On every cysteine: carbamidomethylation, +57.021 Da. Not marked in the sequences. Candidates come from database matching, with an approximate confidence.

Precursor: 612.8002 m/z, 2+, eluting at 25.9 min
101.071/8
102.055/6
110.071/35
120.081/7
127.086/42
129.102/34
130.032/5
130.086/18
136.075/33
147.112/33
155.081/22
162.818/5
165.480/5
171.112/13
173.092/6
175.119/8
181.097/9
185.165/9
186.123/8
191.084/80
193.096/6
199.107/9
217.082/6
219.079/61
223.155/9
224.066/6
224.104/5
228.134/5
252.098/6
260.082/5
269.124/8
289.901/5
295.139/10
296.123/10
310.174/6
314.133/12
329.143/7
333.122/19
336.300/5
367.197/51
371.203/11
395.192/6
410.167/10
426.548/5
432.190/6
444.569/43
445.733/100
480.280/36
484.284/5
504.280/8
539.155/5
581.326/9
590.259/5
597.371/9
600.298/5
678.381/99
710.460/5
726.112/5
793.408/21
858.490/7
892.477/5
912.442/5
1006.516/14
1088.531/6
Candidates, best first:
1. M(ox)ANVDPTIGYK | 99%
Molecular formula: C53H85N13O18S
Share of listed intensity explained: 58%
Bonds covered: 9 of 10
Protein's organism: Homo sapiens
Neutral mass: 1223.586 Da
Order not fixed by the main ion series: M1-A2
Ion assignments:
y6	678.38
a2	191.08
b2	219.08
y3	367.20
y4	480.28
y1-18	129.10
imm. Y	136.08
y1	147.11
b2-64	155.08
y7	793.41
b3	333.12
y1-17	130.09
y9	1006.52
internal IG	171.11
internal DPT	314.13
internal DPT-18	296.12
internal PT-18	181.10
internal PT	199.11
y5	581.33
b3-64	269.12
internal NVD	329.14
b4	432.19
y2	310.17
y8	892.48

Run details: Sample species: Homo sapiens. Recorded for this sample: clinical group: histologically normal; time: adult; material: kidney; extract: SDS-PAGE gel protein fractionation; method: gel fractionation, LTQ Orbitrap Velos; fraction: 10. Fragmented by HCD.